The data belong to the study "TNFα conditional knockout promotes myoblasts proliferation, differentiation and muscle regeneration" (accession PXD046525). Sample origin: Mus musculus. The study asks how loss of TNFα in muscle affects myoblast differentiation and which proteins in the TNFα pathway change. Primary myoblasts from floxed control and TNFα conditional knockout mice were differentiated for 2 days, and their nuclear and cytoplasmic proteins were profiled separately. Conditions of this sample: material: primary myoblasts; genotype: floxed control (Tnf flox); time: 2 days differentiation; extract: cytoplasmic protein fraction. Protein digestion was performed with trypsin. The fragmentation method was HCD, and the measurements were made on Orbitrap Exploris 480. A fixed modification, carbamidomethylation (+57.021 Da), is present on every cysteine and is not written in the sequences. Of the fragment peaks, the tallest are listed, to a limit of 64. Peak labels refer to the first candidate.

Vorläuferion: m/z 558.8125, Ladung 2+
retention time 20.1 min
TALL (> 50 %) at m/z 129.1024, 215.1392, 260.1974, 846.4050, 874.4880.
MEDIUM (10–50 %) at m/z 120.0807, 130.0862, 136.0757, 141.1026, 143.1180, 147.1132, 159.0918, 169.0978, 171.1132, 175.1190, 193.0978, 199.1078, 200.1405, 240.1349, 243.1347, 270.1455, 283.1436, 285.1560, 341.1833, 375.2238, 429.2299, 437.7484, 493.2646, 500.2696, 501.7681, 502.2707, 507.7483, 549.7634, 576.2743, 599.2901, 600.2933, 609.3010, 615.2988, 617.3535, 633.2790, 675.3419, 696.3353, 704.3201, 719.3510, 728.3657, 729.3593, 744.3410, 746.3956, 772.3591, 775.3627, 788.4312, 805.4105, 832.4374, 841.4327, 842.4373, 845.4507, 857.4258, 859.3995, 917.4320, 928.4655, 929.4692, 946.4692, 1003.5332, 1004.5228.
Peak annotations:
129.1024,y1-H2O
874.4880,y7
260.1974,y2
215.1392,a2
746.3956,y6
147.1132,y1
1003.5332,y8
437.7484,y7(2+)
857.4258,b7
502.2707,y8(2+)
243.1347,b2
493.2646,y8-H2O(2+)
130.0862,y1-NH3
617.3535,y5
375.2238,y3
500.2696,b4
Leading candidate: IEKEELDLK, secure
Modifications: none
Molecular formula: C49H85N11O18
Theoretical neutral mass: 1115.6074 Da
Backbone bonds with an ion: 7 of 8
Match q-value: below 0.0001
Source protein: NudC domain-containing protein 1 (Nudcd1, Q6PIP5)
Location: 185-193
Protein's organism: Mus musculus
Observed mass: 1115.610 Da
Order not fixed by the main ion series: E5-L6